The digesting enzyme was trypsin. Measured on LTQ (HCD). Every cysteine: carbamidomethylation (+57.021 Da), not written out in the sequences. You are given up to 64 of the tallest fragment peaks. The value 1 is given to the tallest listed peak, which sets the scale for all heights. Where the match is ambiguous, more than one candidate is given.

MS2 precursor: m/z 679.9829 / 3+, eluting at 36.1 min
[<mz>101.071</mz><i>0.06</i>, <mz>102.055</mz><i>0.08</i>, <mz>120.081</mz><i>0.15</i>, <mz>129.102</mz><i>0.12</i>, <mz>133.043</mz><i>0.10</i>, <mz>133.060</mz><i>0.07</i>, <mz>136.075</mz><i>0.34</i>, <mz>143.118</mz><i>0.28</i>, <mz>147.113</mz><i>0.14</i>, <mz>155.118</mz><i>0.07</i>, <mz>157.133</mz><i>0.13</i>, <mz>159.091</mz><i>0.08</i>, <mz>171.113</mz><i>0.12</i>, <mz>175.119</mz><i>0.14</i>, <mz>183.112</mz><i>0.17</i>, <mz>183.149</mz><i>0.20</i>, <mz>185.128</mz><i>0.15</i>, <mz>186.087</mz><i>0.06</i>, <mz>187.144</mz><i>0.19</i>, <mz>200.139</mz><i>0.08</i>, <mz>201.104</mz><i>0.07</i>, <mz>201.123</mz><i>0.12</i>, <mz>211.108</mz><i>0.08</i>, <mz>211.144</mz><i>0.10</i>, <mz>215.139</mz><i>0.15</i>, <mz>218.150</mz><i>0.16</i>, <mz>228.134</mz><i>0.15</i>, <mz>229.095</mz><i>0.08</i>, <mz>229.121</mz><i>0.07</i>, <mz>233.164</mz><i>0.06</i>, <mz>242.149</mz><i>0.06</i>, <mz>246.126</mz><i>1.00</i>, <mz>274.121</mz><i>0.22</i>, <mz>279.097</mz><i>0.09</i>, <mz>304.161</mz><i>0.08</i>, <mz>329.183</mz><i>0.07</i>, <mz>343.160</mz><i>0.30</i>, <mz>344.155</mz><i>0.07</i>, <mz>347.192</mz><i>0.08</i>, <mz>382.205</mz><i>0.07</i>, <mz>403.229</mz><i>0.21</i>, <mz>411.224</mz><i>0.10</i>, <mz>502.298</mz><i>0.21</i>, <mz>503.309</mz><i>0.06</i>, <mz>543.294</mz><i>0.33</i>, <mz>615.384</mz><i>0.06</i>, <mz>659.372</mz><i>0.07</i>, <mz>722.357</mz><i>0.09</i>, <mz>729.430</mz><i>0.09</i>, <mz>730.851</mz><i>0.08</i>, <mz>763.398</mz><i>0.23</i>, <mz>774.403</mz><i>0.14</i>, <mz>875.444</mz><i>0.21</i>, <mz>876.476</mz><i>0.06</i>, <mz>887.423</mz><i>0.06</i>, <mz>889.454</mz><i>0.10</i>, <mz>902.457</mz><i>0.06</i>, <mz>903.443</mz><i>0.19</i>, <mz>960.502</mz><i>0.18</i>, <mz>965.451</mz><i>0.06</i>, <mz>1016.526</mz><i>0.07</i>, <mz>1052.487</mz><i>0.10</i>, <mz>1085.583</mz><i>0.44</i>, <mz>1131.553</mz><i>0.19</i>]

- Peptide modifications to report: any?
  No modifications to list.

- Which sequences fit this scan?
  {"GIYDEPMTGGQCNLVVER": 0.99}

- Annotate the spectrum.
    136.075 imm. Y
  143.118 a2
  502.298 y4
  403.229 y3
  1131.553 y10
  175.119 y1
  171.113 b2
  889.454 y7
  133.043 imm. C(cam)
  729.430 y6
  730.851 y13 2+
  304.161 y2
  102.055 imm. E
  344.155 TGGQ internal
  615.384 y5
  101.071 imm. Q

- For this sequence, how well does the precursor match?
  Theoretical m/z 679.9838; mass error -1.3 ppm.

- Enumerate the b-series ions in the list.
  b2.

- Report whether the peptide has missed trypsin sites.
  Missed cleavages: none.